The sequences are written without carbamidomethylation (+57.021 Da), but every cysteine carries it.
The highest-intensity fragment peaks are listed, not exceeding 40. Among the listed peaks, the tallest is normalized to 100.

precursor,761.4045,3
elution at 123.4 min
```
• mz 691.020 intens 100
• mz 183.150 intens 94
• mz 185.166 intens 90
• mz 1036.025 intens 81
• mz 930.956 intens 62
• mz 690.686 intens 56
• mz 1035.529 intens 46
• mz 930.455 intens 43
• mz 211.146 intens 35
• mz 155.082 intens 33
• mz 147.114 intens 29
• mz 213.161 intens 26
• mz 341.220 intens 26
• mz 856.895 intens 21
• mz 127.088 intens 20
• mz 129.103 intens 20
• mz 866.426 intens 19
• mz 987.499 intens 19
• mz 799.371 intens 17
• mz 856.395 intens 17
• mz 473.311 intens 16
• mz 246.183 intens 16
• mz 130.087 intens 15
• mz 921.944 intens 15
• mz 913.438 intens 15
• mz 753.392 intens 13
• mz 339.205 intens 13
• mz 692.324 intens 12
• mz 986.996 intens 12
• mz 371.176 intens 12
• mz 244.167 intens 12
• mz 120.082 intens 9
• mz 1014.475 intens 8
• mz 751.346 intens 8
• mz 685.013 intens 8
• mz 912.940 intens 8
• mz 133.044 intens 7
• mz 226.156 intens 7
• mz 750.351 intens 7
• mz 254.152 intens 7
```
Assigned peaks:
y1	147.114
y2	246.183
y4	473.311
y14++	866.426
y15++	930.455
y16++	986.996
y17++	1035.529
y17+++	690.686
b2	213.161
y1-H2O	129.103
y1-NH3	130.087
y15-NH3++	921.944
a2	185.166
internal-PIQ	339.205
immonium C(cam)	133.044
y17+++ iso1	691.020
y15++ iso1	930.956
y16++ iso1	987.499
y17++ iso1	1036.025
Peptide: VIPIQCNIRNEEEVN(deam)NLVK
Certainty: 0.45
Other possibilities: VIPIQCNIRN(deam)EEEVNNLVK [0.25]; VIPIQCN(deam)IRNEEEVNNLVK [0.15]
Too few site-determining ions to place the modification firmly.
Protein: Peroxisomal trans-2-enoyl-CoA reductase (PECR, Q9BY49)
Precursor neutral mass: 2281.192 Da

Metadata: In terms of species, the sample is from Homo sapiens. Sample conditions: method: Q Exactive, LC-MS/MS. Protein cleavage by trypsin. The experiment used HCD for fragmentation.